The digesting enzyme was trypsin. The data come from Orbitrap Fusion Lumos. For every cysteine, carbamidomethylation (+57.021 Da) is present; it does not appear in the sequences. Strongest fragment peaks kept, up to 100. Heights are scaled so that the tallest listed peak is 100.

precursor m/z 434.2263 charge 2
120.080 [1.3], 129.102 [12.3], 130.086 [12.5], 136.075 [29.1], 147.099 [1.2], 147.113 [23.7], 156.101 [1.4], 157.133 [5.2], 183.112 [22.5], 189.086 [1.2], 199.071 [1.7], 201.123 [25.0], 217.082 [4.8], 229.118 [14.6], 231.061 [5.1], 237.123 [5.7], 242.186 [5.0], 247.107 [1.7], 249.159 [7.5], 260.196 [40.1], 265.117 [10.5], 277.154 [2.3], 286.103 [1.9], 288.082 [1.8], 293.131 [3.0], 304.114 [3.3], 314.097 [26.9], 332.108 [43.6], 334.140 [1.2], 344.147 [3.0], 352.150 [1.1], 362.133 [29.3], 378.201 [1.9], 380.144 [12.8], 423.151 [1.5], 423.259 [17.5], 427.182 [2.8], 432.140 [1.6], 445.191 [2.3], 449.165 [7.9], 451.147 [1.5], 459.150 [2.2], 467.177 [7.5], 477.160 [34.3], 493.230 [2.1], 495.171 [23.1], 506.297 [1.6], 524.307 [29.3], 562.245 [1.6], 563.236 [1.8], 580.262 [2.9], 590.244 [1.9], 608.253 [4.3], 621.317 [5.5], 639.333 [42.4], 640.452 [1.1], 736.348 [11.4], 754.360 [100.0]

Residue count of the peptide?
Number of residues: 7.

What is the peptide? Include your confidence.
LDDTYIK (0.99)

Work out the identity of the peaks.
147.113 y1 | 260.196 y2 | 423.259 y3 | 524.307 y4 | 639.333 y5 | 754.360 y6 | 229.118 b2 | 344.147 b3 | 445.191 b4 | 608.253 b5 | 129.102 y1-H2O | 130.086 y1-NH3 | 242.186 y2-H2O | 506.297 y4-H2O | 621.317 y5-H2O | 736.348 y6-H2O | 427.182 b4-H2O | 590.244 b5-H2O | 201.123 a2 | 580.262 a5 | 189.086 DT-CO internal | 199.071 DT-H2O internal | 217.082 DT internal | 231.061 DD internal | 237.123 TY-CO internal | 247.107 TY-H2O internal | 249.159 YI-CO internal | 265.117 TY internal | 277.154 YI internal | 314.097 DDT-H2O internal | 332.108 DDT internal | 362.133 DTY-H2O internal | 378.201 TYI internal | 380.144 DTY internal | 493.230 DTYI internal | 495.171 DDTY internal | 136.075 imm Y

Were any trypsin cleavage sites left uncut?
Count: 0.

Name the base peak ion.
m/z 754.360: y6, the last 6 residues (DDTYIK), charge 1+.